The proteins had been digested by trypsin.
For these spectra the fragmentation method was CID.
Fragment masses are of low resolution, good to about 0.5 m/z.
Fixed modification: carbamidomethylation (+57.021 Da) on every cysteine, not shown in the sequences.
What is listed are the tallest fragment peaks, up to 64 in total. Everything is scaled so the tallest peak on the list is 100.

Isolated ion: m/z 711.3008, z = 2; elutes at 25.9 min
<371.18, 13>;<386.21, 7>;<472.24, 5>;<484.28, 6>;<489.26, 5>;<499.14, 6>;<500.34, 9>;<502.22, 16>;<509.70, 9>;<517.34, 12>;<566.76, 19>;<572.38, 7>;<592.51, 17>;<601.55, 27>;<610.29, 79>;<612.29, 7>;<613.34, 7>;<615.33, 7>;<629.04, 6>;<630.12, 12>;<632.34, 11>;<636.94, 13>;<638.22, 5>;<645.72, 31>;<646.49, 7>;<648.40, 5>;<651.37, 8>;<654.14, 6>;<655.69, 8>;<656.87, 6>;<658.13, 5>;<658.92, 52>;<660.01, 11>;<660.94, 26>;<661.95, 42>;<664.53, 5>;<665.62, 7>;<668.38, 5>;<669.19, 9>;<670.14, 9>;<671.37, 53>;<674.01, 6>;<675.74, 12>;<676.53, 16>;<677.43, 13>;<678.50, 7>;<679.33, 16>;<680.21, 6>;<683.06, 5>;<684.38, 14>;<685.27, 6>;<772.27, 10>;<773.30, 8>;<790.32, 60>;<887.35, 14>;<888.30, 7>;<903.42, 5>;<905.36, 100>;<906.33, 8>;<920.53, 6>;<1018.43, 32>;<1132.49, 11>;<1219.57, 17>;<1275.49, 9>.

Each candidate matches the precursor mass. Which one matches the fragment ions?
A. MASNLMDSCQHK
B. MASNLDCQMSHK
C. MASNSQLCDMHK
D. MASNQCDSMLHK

It's B: MASNLDCQMSHK.

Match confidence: 99%
Identified fragments: y3 at 371.18, b4-H2O at 386.21, y4-H2O at 484.28, a5 at 489.26, b5-H2O at 499.14, b5-NH3 at 500.34, y4 at 502.22, y8++ at 509.70, b5 at 517.34, y9++ at 566.76, y10++ at 610.29, y5-H2O at 612.29, y5-NH3 at 613.34, b6-NH3 at 615.33, b6 at 632.34, y11-H2O++ at 636.94, y11++ at 645.72, y6-H2O at 772.27, y6 at 790.32, y7-H2O at 887.35, b8-NH3 at 903.42, y7 at 905.36, y7 M+1 at 906.33, y8 at 1018.43, y9 at 1132.49, y10 at 1219.57, b11 at 1275.49